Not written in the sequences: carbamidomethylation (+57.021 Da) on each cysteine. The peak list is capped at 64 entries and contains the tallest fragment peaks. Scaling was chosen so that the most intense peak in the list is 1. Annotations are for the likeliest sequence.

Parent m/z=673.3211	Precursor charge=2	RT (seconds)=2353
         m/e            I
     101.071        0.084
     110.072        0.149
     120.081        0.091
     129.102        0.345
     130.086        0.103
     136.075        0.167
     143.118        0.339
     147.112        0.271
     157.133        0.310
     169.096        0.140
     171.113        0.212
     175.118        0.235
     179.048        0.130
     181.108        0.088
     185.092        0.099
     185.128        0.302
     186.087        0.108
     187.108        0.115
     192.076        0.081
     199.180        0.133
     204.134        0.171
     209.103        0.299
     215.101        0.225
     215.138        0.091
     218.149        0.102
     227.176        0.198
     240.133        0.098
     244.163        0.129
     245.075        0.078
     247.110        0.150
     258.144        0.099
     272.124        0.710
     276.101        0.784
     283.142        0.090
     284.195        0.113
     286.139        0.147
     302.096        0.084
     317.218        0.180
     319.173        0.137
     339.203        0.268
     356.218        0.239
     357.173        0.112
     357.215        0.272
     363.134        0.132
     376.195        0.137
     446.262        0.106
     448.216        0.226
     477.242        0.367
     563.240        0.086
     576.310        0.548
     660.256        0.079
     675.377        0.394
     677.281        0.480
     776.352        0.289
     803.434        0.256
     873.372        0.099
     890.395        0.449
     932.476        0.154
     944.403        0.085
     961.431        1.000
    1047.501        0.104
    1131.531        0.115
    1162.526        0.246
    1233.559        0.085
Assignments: y1 175.12; a2 187.11; b2 215.10; b3 272.12; int. DGI 286.14; y3 319.17; y4 448.22; y5 563.24; y6-NH3 660.26; y6 677.28; y7 776.35; y8-NH3 873.37; y8 890.40; y9-NH3 944.40; y9 961.43; y11 1131.53
Possible identities:
- VDGIANVNDESGR 99%
Modifications: none
Molecular formula: C53H88N18O23
Precursor mass error: +0.5 ppm
Share of listed intensity explained: 33%
Cleavages seen: 10 of 12

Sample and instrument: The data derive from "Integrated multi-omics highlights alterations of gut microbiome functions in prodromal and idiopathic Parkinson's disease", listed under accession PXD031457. Recorded for this sample: organism: human gut metagenome; material: feces. Digest: trypsin. Instrument used: Q Exactive HF.